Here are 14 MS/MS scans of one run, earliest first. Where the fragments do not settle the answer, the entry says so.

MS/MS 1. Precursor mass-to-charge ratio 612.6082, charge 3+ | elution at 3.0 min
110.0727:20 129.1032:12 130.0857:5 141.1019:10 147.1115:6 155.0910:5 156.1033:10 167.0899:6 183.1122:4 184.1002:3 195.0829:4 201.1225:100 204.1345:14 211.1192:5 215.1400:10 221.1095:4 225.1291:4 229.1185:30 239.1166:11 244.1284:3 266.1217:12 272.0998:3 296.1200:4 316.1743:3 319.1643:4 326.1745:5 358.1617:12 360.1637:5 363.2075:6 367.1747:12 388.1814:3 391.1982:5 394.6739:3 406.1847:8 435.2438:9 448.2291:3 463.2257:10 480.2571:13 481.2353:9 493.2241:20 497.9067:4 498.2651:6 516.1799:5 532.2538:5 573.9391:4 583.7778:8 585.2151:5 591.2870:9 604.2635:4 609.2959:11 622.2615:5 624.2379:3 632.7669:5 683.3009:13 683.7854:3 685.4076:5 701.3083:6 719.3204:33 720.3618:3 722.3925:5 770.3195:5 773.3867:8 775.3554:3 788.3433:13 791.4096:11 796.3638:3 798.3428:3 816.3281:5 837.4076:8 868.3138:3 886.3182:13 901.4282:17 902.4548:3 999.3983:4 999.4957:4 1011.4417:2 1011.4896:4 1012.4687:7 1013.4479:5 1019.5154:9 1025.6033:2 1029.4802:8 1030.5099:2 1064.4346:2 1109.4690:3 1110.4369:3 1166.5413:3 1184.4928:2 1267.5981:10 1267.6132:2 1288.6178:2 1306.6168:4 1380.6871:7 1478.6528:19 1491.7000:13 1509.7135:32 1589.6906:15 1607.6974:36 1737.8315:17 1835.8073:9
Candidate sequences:
#1 DIEITHQIS(ph)PESSDGK, probability 99%
PTMs: phosphorylation on S9; Calculated monoisotopic mass: 1834.7986 Da; Bond coverage: 11 of 15; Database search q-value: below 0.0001; Measured neutral mass: 1834.803 Da
Interpreted peaks: {"imm. H": 110.0727, "y(1)-H2O": 129.1032, "y(1)-NH3": 130.0857, "y(1)": 147.1115, "a(2)": 201.1225, "y(2)": 204.1345, "internal IT": 215.1400, "b(2)": 229.1185, "y(3)": 319.1643, "b(3)": 358.1617, "y(7) 2+": 360.1637, "internal THQ": 367.1747, "y(4)-H2O": 388.1814, "y(8)-H3PO4 2+": 394.6739, "internal ITHQ": 480.2571, "y(5)": 493.2241, "y(11)-H3PO4 2+": 583.7778, "y(6)-H2O": 604.2635, "y(6)": 622.2615, "y(11) 2+": 632.7669, "y(7)-H2O": 701.3083, "y(7)": 719.3204, "y(8)-H3PO4": 788.3433, "b(15)-H3PO4 2+": 796.3638, "b(7)": 837.4076, "y(8)-H2O": 868.3138, "y(8)": 886.3182, "y(9)-H3PO4": 901.4282, "y(9)": 999.3983, "b(9)-H3PO4": 1019.5154, "y(10)-H3PO4": 1029.4802, "y(10)-NH3": 1110.4369, "y(11)-H3PO4": 1166.5413, "y(12)-H3PO4": 1267.5981, "y(13)-H3PO4": 1380.6871, "y(13)": 1478.6528, "y(14)-H3PO4": 1509.7135, "y(14)-H2O": 1589.6906, "y(14)": 1607.6974, "parent": 1835.8073}

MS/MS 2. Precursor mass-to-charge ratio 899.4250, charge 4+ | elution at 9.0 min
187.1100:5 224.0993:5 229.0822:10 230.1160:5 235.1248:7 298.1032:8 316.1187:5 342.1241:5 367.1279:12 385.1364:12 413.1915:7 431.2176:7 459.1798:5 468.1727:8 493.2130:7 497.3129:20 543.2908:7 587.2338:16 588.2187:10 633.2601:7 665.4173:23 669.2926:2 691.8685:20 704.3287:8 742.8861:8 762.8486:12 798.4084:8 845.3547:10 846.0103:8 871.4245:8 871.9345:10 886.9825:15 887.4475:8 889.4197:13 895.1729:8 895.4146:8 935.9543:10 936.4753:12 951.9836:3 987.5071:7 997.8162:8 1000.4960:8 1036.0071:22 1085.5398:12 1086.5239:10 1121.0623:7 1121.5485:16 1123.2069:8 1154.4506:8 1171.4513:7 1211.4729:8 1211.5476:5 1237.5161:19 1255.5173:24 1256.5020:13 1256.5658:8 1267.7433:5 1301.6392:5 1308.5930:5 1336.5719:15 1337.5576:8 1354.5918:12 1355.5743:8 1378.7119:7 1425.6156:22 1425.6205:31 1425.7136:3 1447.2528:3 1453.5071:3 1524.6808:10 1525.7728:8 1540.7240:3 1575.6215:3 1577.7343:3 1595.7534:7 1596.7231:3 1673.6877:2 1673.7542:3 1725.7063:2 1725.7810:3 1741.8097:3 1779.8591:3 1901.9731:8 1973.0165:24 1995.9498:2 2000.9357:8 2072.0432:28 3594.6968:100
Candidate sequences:
#1 (ac)-ADSSTTPHSNGGTVAVAEEEETPTVPRS(ph)PAPPRK, probability 90%
PTMs: acetylation on the N-terminus and phosphorylation on S28; Calculated monoisotopic mass: 3593.6635 Da; Bond coverage: 14 of 33; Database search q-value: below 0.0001; Measured neutral mass: 3593.671 Da
Interpreted peaks: {"b(2)": 229.0822, "b(3)-H2O": 298.1032, "b(3)": 316.1187, "b(4)-H2O": 385.1364, "internal PHSNG": 493.2130, "y(4)": 497.3129, "y(9) 2+": 543.2908, "b(6)-H2O": 587.2338, "y(6)": 665.4173, "b(14)-NH3 2+": 669.2926, "y(12) 2+": 691.8685, "b(16) 2+": 762.8486, "y(14)-NH3 2+": 798.4084, "y(15) 2+": 871.4245, "y(16)-H3PO4 2+": 886.9825, "parent-NH3 4+": 895.1729, "y(16) 2+": 935.9543, "y(17) 2+": 1000.4960, "y(18) 2+": 1036.0071, "y(19) 2+": 1085.5398, "y(20) 2+": 1121.0623, "b(12)": 1154.4506, "b(13)-H2O": 1237.5161, "b(13)": 1255.5173, "b(14)-H2O": 1336.5719, "b(14)-NH3": 1337.5576, "b(14)": 1354.5918, "b(15)": 1425.6205, "b(16)": 1524.6808, "b(17)-H2O": 1577.7343, "b(17)": 1595.7534, "y(17)-H3PO4": 1901.9731, "y(18)-H3PO4": 1973.0165, "y(19)-H3PO4": 2072.0432, "parent": 3594.6968}

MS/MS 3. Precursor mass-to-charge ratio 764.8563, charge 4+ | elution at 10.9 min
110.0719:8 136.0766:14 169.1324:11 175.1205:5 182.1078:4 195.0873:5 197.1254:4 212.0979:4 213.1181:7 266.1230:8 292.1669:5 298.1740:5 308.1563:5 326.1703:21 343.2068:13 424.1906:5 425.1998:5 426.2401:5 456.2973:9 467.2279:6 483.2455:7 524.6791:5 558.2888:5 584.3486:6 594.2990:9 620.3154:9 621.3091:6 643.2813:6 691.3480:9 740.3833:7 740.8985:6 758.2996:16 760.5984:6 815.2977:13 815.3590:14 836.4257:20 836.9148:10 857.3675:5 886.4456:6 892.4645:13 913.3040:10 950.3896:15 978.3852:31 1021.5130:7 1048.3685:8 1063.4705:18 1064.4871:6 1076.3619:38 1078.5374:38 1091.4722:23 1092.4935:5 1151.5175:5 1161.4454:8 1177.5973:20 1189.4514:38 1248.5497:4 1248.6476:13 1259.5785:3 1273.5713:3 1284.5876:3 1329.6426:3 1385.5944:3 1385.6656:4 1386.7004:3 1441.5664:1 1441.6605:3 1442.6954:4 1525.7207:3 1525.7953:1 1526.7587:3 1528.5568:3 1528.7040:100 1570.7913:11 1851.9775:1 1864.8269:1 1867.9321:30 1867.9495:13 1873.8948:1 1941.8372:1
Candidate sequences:
#1 S(ph)RAGSSDDGYLPVTGAGHAVGEGGGHQLPAR, probability 60%
#2 SRAGS(ph)SDDGYLPVTGAGHAVGEGGGHQLPAR, probability 20%
#3 SRAGSS(ph)DDGYLPVTGAGHAVGEGGGHQLPAR, probability 15%
These differ only in where the modification sits.
Measured neutral mass: 3055.396 Da
Interpreted peaks for the first candidate: {"imm. H": 110.0719, "imm. Y": 136.0766, "y(1)": 175.1205, "internal GH": 195.0873, "internal HQ": 266.1230, "internal PVT": 298.1740, "y(3)": 343.2068, "y(4)": 456.2973, "y(5)": 584.3486, "b(7)-H3PO4": 643.2813, "b(8)-H3PO4": 758.2996, "parent-NH3 4+": 760.5984, "y(18) 2+": 836.4257, "y(9)": 892.4645, "b(9)": 913.3040, "b(10)-H3PO4": 978.3852, "y(10)": 1021.5130, "a(10)": 1048.3685, "b(10)": 1076.3619, "y(11)": 1078.5374, "b(11)-H3PO4": 1091.4722, "y(12)": 1177.5973, "b(11)": 1189.4514, "y(13)": 1248.6476, "b(13)": 1385.5944, "b(30) 2+": 1441.6605, "parent 2+": 1528.7040, "y(17)": 1570.7913, "y(20)": 1867.9495}

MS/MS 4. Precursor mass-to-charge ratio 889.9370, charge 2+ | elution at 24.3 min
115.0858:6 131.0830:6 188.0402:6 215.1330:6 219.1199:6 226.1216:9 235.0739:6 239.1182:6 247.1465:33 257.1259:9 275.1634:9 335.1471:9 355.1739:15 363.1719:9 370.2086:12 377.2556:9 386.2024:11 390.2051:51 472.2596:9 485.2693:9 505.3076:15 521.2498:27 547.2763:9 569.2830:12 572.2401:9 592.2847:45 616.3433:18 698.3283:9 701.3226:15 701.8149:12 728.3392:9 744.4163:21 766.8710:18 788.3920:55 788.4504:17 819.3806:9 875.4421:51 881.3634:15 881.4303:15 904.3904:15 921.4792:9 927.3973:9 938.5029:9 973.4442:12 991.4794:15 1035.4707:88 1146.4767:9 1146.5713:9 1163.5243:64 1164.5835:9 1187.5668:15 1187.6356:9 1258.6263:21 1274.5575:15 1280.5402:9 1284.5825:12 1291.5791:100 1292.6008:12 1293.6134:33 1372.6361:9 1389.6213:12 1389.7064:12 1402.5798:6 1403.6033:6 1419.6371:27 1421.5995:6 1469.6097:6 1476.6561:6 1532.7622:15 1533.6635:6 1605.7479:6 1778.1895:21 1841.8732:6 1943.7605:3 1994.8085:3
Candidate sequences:
#1 VFLQQQC(cam)SPVAMSQR, probability 99%
PTMs: carbamidomethylation on C7; Calculated monoisotopic mass: 1777.8604 Da; Bond coverage: 10 of 14; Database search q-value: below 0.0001; Measured neutral mass: 1777.859 Da
Interpreted peaks: {"b(2)": 247.1465, "internal QQ": 257.1259, "internal LQQ": 370.2086, "y(3)": 390.2051, "y(4)": 521.2498, "y(5)": 592.2847, "b(5)": 616.3433, "y(12)-H2O 2+": 701.3226, "y(12)-NH3 2+": 701.8149, "b(6)": 744.4163, "y(13) 2+": 766.8710, "y(8)": 875.4421, "parent-NH3 2+": 881.4303, "b(8)-H2O": 973.4442, "b(8)": 991.4794, "y(9)": 1035.4707, "y(10)": 1163.5243, "b(10)": 1187.5668, "b(11)": 1258.6263, "y(11)-NH3": 1274.5575, "y(11)": 1291.5791, "b(12)-NH3": 1372.6361, "y(12)": 1419.6371}

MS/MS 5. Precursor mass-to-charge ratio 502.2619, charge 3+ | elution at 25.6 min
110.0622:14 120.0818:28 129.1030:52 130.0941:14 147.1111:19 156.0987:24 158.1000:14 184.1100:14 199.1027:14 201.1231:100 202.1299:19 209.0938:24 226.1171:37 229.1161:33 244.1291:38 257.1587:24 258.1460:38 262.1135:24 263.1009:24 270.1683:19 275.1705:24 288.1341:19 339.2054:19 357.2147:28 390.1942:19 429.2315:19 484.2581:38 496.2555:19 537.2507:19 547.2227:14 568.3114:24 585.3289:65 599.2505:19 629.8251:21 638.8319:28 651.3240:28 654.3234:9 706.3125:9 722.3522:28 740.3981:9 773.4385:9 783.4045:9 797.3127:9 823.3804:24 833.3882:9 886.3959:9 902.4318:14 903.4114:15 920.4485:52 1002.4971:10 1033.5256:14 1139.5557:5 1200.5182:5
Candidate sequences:
#1 DLDKLPTANFDQK, probability 99%
PTMs: none; Calculated monoisotopic mass: 1503.7569 Da; Bond coverage: 8 of 12; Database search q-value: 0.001; Measured neutral mass: 1503.764 Da
Interpreted peaks: {"imm. F": 120.0818, "y(1)-H2O": 129.1030, "y(1)": 147.1111, "a(2)": 201.1231, "b(2)": 229.1161, "internal DK": 244.1291, "y(2)-H2O": 257.1587, "y(2)-NH3": 258.1460, "internal FD": 263.1009, "y(2)": 275.1705, "internal LDK": 357.2147, "y(3)": 390.1942, "parent-H2O 3+": 496.2555, "b(5)": 585.3289, "y(11)-H2O 2+": 629.8251, "y(11) 2+": 638.8319, "y(6)": 722.3522, "y(7)": 823.3804, "y(8)-H2O": 902.4318, "y(8)-NH3": 903.4114, "y(8)": 920.4485, "y(9)": 1033.5256}

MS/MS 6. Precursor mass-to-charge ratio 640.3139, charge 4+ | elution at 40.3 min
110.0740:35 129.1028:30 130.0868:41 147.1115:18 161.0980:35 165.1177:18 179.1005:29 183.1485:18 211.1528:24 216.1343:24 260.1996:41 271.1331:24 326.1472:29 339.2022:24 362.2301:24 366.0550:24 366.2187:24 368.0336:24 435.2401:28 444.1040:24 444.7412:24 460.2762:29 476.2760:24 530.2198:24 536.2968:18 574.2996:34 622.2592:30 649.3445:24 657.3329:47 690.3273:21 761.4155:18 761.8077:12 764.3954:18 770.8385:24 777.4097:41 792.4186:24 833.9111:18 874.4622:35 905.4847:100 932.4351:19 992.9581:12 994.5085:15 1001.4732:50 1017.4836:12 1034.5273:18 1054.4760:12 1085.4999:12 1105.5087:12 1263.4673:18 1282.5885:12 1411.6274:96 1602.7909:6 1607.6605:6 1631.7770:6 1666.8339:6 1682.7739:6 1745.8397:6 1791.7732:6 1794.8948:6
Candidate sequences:
#1 ITSHPLQQLEPSKS(ph)IEDDAEIK, probability 85%
PTMs: phosphorylation on S14; Calculated monoisotopic mass: 2557.2313 Da; Bond coverage: 10 of 21; Measured neutral mass: 2557.226 Da
Interpreted peaks: {"imm. H": 110.0740, "y(1)-H2O": 129.1028, "y(1)-NH3": 130.0868, "y(1)": 147.1115, "y(2)": 260.1996, "internal PLQ": 339.2022, "y(4)": 460.2762, "b(10) 2+": 574.2996, "y(12)-H3PO4 2+": 657.3329, "y(6)": 690.3273, "y(13) 2+": 770.8385, "b(7)": 777.4097, "b(8)": 905.4847, "y(8)": 932.4351, "y(9)-H3PO4": 1001.4732, "b(19) 2+": 1085.4999, "y(12)": 1411.6274}

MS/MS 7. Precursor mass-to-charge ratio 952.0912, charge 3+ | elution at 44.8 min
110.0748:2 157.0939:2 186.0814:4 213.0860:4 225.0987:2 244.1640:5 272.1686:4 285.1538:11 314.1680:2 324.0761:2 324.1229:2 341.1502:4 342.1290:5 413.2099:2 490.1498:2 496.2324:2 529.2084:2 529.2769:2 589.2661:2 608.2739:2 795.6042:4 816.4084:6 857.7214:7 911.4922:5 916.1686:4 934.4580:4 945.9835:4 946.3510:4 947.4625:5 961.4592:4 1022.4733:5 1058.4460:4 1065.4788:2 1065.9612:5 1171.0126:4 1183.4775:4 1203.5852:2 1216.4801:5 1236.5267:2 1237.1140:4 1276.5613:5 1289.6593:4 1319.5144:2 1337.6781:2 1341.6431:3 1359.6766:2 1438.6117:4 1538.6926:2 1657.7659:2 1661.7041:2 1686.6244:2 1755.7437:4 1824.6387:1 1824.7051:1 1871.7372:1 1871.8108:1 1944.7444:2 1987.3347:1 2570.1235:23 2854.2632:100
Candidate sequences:
#1 VGQPDEVSFSGASHS(ph)PNVYSQEDLPK, probability 30%
#2 VGQPDEVS(ph)FSGASHSPNVYSQEDLPK, probability 10%
#3 VGQPDEVSFS(ph)GASHSPNVYSQEDLPK, probability 10%
#4 VGQPDEVSFSGAS(ph)HSPNVYSQEDLPK, probability 5%
These differ only in where the modification sits.
Measured neutral mass: 2853.252 Da
Interpreted peaks for the first candidate: {"y(2)": 244.1640, "b(3)": 285.1538, "internal PDE": 342.1290, "b(6)-H2O": 608.2739, "y(7)": 816.4084, "y(8)-H2O": 961.4592, "y(19) 2+": 1065.4788, "y(21)-NH3 2+": 1171.0126, "b(22)-NH3 2+": 1183.4775, "y(23)-H2O 2+": 1276.5613, "y(11)": 1289.6593, "y(12)-H2O": 1438.6117, "y(23)": 2570.1235, "parent": 2854.2632}

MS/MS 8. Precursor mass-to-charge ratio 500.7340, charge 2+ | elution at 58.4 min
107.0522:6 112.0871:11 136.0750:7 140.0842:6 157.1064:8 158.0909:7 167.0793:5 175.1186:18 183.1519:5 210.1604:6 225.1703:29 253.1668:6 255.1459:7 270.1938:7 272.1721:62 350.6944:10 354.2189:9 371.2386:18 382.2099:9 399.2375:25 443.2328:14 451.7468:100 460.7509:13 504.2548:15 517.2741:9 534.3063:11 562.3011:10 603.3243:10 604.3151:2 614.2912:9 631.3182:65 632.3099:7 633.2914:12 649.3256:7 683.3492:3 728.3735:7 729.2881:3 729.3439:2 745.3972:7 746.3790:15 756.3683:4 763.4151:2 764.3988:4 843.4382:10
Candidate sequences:
#1 RLEYS(ph)PR, probability 99%
PTMs: phosphorylation on S5; Calculated monoisotopic mass: 999.4539 Da; Bond coverage: 5 of 6; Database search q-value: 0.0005; Measured neutral mass: 999.453 Da
Interpreted peaks: {"imm. R-NH3": 112.0871, "imm. Y": 136.0750, "y(1)-NH3": 158.0909, "y(1)": 175.1186, "b(2)-NH3": 253.1668, "y(2)-NH3": 255.1459, "b(2)": 270.1938, "y(2)": 272.1721, "a(3)": 371.2386, "b(3)-NH3": 382.2099, "b(3)": 399.2375, "parent-H3PO4 2+": 451.7468, "y(4)-H3PO4": 504.2548, "a(4)": 534.3063, "b(4)": 562.3011, "b(5)-H3PO4": 631.3182, "y(5)-H3PO4": 633.2914, "b(6)-H3PO4": 728.3735, "b(5)": 729.2881, "y(6)-H3PO4": 746.3790}

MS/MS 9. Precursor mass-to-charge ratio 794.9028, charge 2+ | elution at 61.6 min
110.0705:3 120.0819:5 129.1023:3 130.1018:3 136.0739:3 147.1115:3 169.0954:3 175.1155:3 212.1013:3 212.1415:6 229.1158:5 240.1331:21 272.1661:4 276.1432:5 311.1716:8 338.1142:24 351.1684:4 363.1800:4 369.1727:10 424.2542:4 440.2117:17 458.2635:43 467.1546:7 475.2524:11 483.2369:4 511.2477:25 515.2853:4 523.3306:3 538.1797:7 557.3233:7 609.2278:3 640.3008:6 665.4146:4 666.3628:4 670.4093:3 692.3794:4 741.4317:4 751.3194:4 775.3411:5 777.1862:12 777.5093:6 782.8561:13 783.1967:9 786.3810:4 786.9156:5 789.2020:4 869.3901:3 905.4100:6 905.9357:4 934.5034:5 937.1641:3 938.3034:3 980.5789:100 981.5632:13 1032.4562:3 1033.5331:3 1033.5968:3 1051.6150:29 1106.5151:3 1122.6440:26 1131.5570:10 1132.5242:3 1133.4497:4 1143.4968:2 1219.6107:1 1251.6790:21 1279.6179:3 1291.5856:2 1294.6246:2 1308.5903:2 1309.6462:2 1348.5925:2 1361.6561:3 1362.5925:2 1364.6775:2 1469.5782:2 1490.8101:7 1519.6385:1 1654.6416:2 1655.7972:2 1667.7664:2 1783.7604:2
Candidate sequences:
#1 S(ph)AVEAAPAAALVPDVK, probability 99%
PTMs: phosphorylation on S1; Calculated monoisotopic mass: 1587.7909 Da; Bond coverage: 8 of 15; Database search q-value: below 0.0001; Measured neutral mass: 1587.791 Da
Interpreted peaks: {"y(1)-H2O": 129.1023, "y(1)": 147.1115, "internal AP": 169.0954, "b(3)-H3PO4": 240.1331, "internal AAPA": 311.1716, "b(3)": 338.1142, "b(4)-H3PO4": 369.1727, "internal PAAAL": 424.2542, "b(5)-H3PO4": 440.2117, "y(4)": 458.2635, "b(4)": 467.1546, "b(6)-H3PO4": 511.2477, "y(5)": 557.3233, "b(6)": 609.2278, "y(6)": 670.4093, "parent-NH3 2+": 786.3810, "b(11)-H3PO4": 934.5034, "y(10)": 980.5789, "b(11)": 1032.4562, "y(11)-H2O": 1033.5968, "y(11)": 1051.6150, "y(12)": 1122.6440, "b(12)": 1131.5570, "y(13)": 1251.6790}

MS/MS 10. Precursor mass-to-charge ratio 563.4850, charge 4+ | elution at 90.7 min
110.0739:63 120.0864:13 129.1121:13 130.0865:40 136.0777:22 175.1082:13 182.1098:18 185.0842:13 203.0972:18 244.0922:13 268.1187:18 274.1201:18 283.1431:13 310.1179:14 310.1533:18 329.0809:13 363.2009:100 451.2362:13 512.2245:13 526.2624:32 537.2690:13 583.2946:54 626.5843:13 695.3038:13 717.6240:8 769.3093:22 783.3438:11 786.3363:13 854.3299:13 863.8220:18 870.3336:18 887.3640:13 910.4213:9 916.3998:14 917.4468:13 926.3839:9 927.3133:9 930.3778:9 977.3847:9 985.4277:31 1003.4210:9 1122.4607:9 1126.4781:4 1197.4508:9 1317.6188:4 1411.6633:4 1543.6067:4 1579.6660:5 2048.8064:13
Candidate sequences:
#1 TTTAHGDVM(ox)THS(ph)FGEGYSTR, probability 75%
#2 TTTAHGDVM(ox)T(ph)HSFGEGYSTR, probability 10%
These differ only in where the modification sits.
Measured neutral mass: 2249.911 Da
Interpreted peaks for the first candidate: {"imm. H": 110.0739, "imm. R": 129.1121, "imm. Y": 136.0777, "a(2)": 175.1082, "internal GEG": 244.0922, "y(5)-H2O 2+": 283.1431, "y(3)": 363.2009, "y(4)": 526.2624, "y(5)": 583.2946, "y(6)-NH3": 695.3038, "b(16)-H2O 2+": 854.3299, "y(15) 2+": 870.3336, "y(8)": 916.3998, "y(9)-H3PO4": 985.4277, "y(18)": 2048.8064}

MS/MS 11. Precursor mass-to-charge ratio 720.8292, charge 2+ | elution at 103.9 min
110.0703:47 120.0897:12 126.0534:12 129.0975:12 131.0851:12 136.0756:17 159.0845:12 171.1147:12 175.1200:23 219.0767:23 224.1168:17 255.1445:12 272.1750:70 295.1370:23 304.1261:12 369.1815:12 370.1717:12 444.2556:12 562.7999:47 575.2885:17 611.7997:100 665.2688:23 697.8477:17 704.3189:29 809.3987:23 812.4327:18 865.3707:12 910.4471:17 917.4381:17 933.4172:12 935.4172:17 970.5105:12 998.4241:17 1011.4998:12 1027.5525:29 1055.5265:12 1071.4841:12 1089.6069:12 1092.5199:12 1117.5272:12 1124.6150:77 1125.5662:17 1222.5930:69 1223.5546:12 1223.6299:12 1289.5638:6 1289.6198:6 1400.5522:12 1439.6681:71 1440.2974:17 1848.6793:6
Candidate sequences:
#1 AM(ox)PGGTTSGIIS(ph)PR, probability 95%
PTMs: oxidation on M2 and phosphorylation on S12; Calculated monoisotopic mass: 1439.6480 Da; Bond coverage: 6 of 13; Measured neutral mass: 1439.644 Da
Interpreted peaks: {"internal GI": 171.1147, "y(1)": 175.1200, "y(2)-NH3": 255.1445, "y(2)": 272.1750, "y(12) 2+": 611.7997, "y(7)": 809.3987, "y(8)": 910.4471, "y(9)": 1011.4998, "y(11)-H3PO4": 1027.5525, "y(12)-H3PO4": 1124.6150, "y(12)": 1222.5930}

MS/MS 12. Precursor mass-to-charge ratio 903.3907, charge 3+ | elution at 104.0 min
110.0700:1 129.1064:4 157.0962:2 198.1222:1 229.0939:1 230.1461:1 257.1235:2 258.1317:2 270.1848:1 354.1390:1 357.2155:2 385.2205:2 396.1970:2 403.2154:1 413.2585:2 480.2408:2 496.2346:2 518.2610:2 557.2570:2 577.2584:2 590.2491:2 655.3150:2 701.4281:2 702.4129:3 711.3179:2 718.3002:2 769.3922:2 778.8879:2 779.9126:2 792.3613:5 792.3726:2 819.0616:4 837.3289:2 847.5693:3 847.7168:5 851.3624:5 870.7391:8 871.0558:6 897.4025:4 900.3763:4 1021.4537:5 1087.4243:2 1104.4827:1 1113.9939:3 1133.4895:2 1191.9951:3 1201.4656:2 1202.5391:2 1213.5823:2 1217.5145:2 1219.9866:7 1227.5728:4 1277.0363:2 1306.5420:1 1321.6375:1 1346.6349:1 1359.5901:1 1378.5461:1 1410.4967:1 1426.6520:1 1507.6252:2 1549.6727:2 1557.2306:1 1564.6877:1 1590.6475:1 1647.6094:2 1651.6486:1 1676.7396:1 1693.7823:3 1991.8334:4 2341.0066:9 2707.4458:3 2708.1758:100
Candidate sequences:
#1 GVLGGGGAFADRS(ph)GQGGYGGDHHDQQK, probability 90%
PTMs: phosphorylation on S13; Calculated monoisotopic mass: 2707.1525 Da; Bond coverage: 7 of 26; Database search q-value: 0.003; Measured neutral mass: 2707.150 Da
Interpreted peaks: {"imm. H": 110.0700, "b(2)": 157.0962, "internal GGGG": 229.0939, "b(3)": 270.1848, "y(3)-H2O": 385.2205, "y(4)": 518.2610, "y(5)": 655.3150, "b(10)-H2O": 769.3922, "y(6)": 792.3726, "y(25) 3+": 851.3624, "parent-H3PO4 3+": 870.7391, "parent-H2O 3+": 897.4025, "y(9)": 1021.4537, "b(23)-NH3 2+": 1087.4243, "b(24)-H3PO4 2+": 1104.4827, "y(22)-H3PO4 2+": 1113.9939, "b(25) 2+": 1217.5145, "y(24) 2+": 1219.9866, "y(25)-H3PO4 2+": 1227.5728, "b(17)-NH3": 1507.6252, "y(24)-H3PO4": 2341.0066, "parent": 2708.1758}

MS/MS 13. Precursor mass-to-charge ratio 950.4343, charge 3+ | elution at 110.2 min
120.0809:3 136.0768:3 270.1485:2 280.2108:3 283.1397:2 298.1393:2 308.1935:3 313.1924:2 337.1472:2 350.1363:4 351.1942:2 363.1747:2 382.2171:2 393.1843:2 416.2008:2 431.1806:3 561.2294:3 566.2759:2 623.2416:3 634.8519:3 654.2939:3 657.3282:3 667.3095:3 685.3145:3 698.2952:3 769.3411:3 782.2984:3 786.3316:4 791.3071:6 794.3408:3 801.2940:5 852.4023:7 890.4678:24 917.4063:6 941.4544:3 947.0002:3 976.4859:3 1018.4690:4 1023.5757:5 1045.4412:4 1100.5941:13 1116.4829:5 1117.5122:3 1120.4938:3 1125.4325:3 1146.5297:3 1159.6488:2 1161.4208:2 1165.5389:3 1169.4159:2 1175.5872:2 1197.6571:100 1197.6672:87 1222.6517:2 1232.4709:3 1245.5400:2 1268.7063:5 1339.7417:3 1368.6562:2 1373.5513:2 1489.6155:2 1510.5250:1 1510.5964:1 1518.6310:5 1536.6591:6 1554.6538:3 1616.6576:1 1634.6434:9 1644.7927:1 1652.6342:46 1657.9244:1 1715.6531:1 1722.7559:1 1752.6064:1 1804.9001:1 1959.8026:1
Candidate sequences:
#1 TAS(ph)SSSSLSDASAYDAAPPIPVQYLDR, probability 20%
#2 TASS(ph)SSSLSDASAYDAAPPIPVQYLDR, probability 20%
#3 TASSS(ph)SSLSDASAYDAAPPIPVQYLDR, probability 15%
#4 TASSSS(ph)SLSDASAYDAAPPIPVQYLDR, probability 15%
These differ only in where the modification sits.
Measured neutral mass: 2848.281 Da
Interpreted peaks for the first candidate: {"imm. Y": 136.0768, "internal PPI": 308.1935, "internal AYD": 350.1363, "y(11) 2+": 634.8519, "b(8)": 801.2940, "y(7)": 890.4678, "y(9)": 1100.5941, "b(12)": 1161.4208, "y(10)": 1197.6672, "b(13)": 1232.4709, "y(11)": 1268.7063, "y(12)": 1339.7417, "b(17)-H3PO4": 1554.6538, "b(17)-H2O": 1634.6434, "b(17)": 1652.6342, "b(20)": 1959.8026}

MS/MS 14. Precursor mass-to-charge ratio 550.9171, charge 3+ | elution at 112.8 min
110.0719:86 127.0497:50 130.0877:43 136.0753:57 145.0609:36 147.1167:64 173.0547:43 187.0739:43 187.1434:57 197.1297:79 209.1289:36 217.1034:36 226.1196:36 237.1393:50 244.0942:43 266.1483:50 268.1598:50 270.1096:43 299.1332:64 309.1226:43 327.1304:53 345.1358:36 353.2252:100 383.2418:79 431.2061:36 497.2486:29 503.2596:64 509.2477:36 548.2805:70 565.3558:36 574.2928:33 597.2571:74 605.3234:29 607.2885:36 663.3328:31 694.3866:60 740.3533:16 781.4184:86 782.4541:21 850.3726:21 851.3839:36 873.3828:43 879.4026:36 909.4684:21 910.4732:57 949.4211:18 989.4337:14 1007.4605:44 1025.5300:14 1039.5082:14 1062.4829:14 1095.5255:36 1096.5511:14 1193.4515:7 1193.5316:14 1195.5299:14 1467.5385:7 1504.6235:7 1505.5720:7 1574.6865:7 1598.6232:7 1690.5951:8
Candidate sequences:
#1 GDATLGEGASES(ph)LHVK, probability 98%
PTMs: phosphorylation on S12; Calculated monoisotopic mass: 1649.7298 Da; Bond coverage: 9 of 15; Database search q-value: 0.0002; Measured neutral mass: 1649.729 Da
Interpreted peaks: {"imm. H": 110.0719, "y(1)-NH3": 130.0877, "a(2)": 145.0609, "b(2)": 173.0547, "b(3)": 244.0942, "b(4)-H2O": 327.1304, "b(4)": 345.1358, "y(3)": 383.2418, "y(11)-H3PO4 2+": 548.2805, "y(5)-H3PO4": 565.3558, "y(11) 2+": 597.2571, "y(5)": 663.3328, "y(6)-H3PO4": 694.3866, "y(7)-H3PO4": 781.4184, "y(7)": 879.4026, "y(9)-H3PO4": 909.4684, "y(9)-H2O": 989.4337, "y(9)": 1007.4605, "y(11)-H3PO4": 1095.5255, "y(11)": 1193.5316, "b(15)": 1504.6235}

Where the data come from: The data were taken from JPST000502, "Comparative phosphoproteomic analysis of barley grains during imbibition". The study asks how after-ripening, which reduces grain dormancy, changes phosphosignaling in barley embryos during water imbibition. Freshly harvested and after-ripened half-grains were imbibed for 0, 1, 3 and 10 h, and the phosphoproteomes of the dissected embryos were compared. Sample conditions: organism: Hordeum vulgare; strain: Golden Promise; material: embryo; extract: phosphopeptide enrichment (HAMMOC, titania). The digesting enzyme was trypsin. MS instrument: TripleTOF 5600.